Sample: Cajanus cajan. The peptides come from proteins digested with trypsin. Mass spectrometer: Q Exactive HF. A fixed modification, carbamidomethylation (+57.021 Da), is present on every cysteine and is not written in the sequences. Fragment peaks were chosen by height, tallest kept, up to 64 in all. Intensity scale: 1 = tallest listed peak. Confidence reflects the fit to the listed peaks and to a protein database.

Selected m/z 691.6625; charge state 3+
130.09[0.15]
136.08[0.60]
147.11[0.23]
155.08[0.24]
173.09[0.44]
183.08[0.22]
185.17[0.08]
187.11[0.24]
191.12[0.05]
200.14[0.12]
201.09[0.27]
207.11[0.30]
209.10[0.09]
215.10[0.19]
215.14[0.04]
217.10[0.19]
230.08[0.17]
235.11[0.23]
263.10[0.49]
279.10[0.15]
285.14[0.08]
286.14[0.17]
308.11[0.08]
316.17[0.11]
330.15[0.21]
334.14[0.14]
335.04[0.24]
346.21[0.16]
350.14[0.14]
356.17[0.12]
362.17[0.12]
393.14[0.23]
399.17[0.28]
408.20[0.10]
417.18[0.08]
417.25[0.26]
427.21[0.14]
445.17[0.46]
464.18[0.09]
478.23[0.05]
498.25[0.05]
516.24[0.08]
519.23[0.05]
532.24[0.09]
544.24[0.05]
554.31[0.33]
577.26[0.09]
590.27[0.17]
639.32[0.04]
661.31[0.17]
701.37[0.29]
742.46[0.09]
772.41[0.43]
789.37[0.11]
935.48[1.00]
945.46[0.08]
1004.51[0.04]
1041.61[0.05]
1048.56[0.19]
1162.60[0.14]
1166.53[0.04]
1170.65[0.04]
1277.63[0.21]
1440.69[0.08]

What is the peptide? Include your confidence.
#1 EAFDVAYDNIYAFHAAQK - 99%

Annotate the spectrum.
- y1-NH3, 130.09
- immonium Y, 136.08
- y1, 147.11
- a2, 173.09
- b2-H2O, 183.08
- internal DV-CO, 187.11
- b2, 201.09
- internal AY-CO, 207.11
- internal HA, 209.10
- internal DV, 215.10
- internal DN, 230.08
- internal AY, 235.11
- internal FD, 263.10
- internal YD, 279.10
- internal FH, 285.14
- internal DVA, 286.14
- b3-H2O, 330.15
- internal AFD, 334.14
- y3, 346.21
- internal AYD, 350.14
- internal AFH, 356.17
- internal FDV, 362.17
- internal YDN, 393.14
- internal HAAQ, 408.20
- y4, 417.25
- internal AFHA, 427.21
- b4-H2O, 445.17
- internal AYDN, 464.18
- internal YAFH, 519.23
- b5-H2O, 544.24
- y5, 554.31
- y11++, 639.32
- y6, 701.37
- y7, 772.41
- y8, 935.48
- y9, 1048.56
- y10, 1162.60
- y11, 1277.63
- y12, 1440.69

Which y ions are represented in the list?
y1, y3, y4, y5, y6, y7, y8, y9, y10, y11 and y12.

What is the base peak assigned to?
The annotation at m/z 935.48 is y8, which stands for the last 8 residues (YAFHAAQK), charge 1+.

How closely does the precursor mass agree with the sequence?
The calculated value is m/z 691.6619, and the resulting error is +0.8 ppm.